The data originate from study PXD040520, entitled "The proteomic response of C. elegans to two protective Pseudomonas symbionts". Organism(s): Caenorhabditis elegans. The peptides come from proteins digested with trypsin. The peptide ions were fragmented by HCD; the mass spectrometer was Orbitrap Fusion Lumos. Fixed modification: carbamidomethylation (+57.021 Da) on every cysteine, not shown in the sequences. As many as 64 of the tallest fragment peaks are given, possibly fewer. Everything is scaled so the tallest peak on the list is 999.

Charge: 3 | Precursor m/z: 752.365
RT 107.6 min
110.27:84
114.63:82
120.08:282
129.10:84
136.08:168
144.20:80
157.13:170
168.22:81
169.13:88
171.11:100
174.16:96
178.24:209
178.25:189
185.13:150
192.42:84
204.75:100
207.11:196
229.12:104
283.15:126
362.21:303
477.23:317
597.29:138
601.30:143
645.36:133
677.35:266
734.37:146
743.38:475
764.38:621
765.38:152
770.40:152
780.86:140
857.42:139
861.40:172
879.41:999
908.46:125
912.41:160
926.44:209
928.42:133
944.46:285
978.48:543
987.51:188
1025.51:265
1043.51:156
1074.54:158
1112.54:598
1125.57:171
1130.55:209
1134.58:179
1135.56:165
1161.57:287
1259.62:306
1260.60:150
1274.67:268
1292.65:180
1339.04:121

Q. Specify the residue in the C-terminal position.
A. Lysine, i.e. K.

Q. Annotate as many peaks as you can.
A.
m/z 362.21: y3
m/z 477.23: y4
m/z 677.35: y6
m/z 764.38: y7
m/z 879.41: y8
m/z 978.48: y9
m/z 185.13: b2
m/z 770.40: b7
m/z 857.42: b8
m/z 944.46: b9
m/z 1043.51: b10
m/z 1130.55: b11
m/z 129.10: y1-H2O
m/z 861.40: y8-H2O
m/z 926.44: b9-H2O
m/z 1025.51: b10-H2O
m/z 1112.54: b11-H2O
m/z 1259.62: b12-H2O
m/z 780.86: b15-H2O^2
m/z 157.13: a2
m/z 120.08: imm(F)

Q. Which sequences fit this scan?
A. LAFVSHDSSVSFVDSTVDSQK - very strong
Further peaks fit a co-eluting peptide: QTLSSNEVEDILR (2+, m/z 752.39): y5 645.36, y9 1074.54, y10 1161.57, y11 1274.67